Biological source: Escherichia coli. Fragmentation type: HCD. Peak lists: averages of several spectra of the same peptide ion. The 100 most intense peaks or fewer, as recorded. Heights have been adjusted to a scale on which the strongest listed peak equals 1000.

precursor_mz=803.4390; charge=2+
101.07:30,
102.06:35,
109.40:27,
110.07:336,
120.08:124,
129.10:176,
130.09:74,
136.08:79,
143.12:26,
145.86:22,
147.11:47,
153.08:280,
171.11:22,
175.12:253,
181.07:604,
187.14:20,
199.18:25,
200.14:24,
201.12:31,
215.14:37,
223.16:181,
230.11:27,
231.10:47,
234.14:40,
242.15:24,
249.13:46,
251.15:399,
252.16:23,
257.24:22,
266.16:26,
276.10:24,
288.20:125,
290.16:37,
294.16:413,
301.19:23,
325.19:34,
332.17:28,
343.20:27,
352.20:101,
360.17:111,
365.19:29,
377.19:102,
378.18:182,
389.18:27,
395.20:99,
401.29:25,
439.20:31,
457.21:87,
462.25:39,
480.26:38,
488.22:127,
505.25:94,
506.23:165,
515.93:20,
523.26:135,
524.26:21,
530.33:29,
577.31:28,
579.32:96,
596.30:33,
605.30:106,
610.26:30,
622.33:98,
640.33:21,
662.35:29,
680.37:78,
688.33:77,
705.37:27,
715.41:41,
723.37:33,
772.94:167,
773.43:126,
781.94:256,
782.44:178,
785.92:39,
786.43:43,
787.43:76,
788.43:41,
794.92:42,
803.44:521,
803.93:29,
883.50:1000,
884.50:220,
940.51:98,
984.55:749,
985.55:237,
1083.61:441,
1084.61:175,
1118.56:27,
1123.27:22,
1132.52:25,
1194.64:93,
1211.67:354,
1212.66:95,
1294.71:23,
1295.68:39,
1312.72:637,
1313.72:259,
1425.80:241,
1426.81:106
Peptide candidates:
1) (+43.01)-HLTQVTPAGQEIIR (confidence 0.99)
PTMs: carbamylation on the N-terminus
Elemental formula: C69H116N22O22
Share of listed intensity explained: 68%
Backbone bonds with an ion: 11 of 13
From protein: HTH-type transcriptional regulator CysB (cysB, P0A9F3)
Taxon: Escherichia coli
Residues whose order the peaks leave open: P7-A8, G9-Q10
Peak identities: y1 175.12, y2 288.20, y3 401.29, y4 530.33, y6 715.41, y8 883.50, y9 984.55, y10 1083.61, y11 1211.67, y12 1312.72, y13 1425.80, b1 181.07, b2 294.16, b3 395.20, b4 523.26, b5 622.33, y11-NH3 1194.64, y12-H2O 1294.71, b3-H2O 377.19, b4-H2O 505.25, b4-NH3 506.23, b5-NH3 605.30, b6-H2O 705.37, a1 153.08, a2 266.16, precursor^2 803.44, LT-CO internal 187.14, VT internal 201.12, LT internal 215.14, TQ internal 230.11, LTQ-H2O internal 325.19, LTQ internal 343.20, PAGQEI internal 596.30, Imm-Q 101.07, Imm-E 102.06, Imm-H 110.07, b4 M+1 524.26, precursor^2 M+1 803.93, y8 M+1 884.50, y9 M+1 985.55, y10 M+1 1084.61, y11 M+1 1212.66, y12 M+1 1313.72, y13 M+1 1426.81